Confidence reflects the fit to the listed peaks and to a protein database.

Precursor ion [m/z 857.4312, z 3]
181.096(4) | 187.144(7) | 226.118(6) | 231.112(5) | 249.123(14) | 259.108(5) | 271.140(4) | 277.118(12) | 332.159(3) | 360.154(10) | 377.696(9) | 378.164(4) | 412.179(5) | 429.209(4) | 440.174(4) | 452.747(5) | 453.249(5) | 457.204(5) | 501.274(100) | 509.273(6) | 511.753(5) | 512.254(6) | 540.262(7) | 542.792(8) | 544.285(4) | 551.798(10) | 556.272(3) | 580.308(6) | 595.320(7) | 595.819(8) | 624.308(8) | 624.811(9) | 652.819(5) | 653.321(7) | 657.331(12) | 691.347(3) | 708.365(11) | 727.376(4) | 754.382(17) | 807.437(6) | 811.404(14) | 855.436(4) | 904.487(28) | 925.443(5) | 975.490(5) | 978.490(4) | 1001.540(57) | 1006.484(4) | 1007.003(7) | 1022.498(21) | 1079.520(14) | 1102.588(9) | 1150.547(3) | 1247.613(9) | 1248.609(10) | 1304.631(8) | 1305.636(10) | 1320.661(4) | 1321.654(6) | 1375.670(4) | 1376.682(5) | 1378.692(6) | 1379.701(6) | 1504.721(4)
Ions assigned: y(4) (509.273), y(5) (580.308), y(6) (708.365), y(7) (807.437), y(8) (904.487), y(8)^2 (452.747), y(9) (1001.540), y(9)^2 (501.274), y(10) (1102.588), y(10)^2 (551.798), y(12) (1378.692), b(11) (1321.654), y(10)-H2O^2 (542.792), b(11)-NH3^2 (652.819), FT-H2O internal (231.112), FT internal (249.123), EF-H2O internal (259.108), QAA internal (271.140), EF internal (277.118), EFT-H2O internal (360.154), EFT internal (378.164), y(8)^2 13C (453.249), b(11)-NH3^2 13C (653.321), y(12) 13C (1379.701)
Best match: [+43.0058]-VC[+57.0215]VLAHHFGKEFTPPVQAAYQK (90%)
Chemical formula: C118H176N32O31S
Mass error: -7.1 ppm
Matched intensity: 55%
Stretches of unproven order: V1-K10, A19-K22

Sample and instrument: Organism of origin: Homo sapiens. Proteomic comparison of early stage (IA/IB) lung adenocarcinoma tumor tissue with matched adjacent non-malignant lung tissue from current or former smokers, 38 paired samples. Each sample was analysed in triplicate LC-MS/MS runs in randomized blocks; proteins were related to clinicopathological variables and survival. Fragmentation | HCD.